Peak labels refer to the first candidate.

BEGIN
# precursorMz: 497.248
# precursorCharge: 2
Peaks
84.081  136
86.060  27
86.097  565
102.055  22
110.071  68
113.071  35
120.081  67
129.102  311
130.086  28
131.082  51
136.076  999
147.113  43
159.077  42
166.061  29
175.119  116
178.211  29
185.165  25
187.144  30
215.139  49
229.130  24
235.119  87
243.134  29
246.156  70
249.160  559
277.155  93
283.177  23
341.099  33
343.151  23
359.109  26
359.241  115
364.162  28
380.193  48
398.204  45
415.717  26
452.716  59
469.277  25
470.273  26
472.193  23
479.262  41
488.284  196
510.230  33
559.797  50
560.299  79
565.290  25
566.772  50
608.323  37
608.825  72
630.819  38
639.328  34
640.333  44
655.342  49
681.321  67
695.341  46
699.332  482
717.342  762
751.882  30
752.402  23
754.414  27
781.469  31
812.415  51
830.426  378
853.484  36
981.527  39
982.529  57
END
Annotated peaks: none made
Best hit: unknown

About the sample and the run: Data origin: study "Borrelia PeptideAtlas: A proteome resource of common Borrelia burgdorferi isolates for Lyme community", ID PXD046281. The sample derives from Borreliella burgdorferi. Experimental condition: run type: fraction series; strain: B31-5A4; extract: total proteome, high pH reversed-phase fractionation; fraction: fraction 2.